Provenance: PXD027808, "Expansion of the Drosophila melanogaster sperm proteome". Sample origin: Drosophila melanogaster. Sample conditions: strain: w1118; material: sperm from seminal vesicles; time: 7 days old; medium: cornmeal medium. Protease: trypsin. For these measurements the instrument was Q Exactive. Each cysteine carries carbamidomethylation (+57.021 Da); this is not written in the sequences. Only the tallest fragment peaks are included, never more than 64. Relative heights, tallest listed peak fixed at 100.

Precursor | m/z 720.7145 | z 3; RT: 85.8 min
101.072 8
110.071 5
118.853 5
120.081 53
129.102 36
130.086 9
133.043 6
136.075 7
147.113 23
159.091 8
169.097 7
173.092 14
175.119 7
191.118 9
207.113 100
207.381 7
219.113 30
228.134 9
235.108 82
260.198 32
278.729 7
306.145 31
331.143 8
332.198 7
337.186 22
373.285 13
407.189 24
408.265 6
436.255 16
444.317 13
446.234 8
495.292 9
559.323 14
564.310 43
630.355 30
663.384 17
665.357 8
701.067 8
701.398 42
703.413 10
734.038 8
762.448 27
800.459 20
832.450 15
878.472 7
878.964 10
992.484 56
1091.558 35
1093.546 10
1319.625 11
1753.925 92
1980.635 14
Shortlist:
#1 SFATPPAAVQVVCECVAILK - 99%
Calculated monoisotopic mass: 2159.1119 Da; Precursor error: +4.5 ppm; Cleavages seen: 11 of 19; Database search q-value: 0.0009; Measured neutral mass: 2159.122 Da; Order taken from the database: S1-F2, P5-V11, C15-V16
Peaks accounted for: 207.113 a2+, 1753.925 y16+, 235.108 b2+, 992.484 y8+, 120.081 imm F, 564.310 internal-PPAAVQ, 129.102 y1-H2O+, 1091.558 y9+, 260.198 y2+, 306.145 b3+, 219.113 internal-FA, 407.189 b4+, 147.113 y1+, 337.186 internal-PPAA, 436.255 internal-PPAAV, 832.450 y7+, 173.092 internal-AT, 444.317 y4+, 373.285 y3+, 703.413 y6+, 228.134 internal-VQ, 191.118 internal-FA-CO, 130.086 y1-NH3+, 101.072 imm Q, 331.143 internal-CVA, 169.097 internal-PA, 133.043 imm C(cam)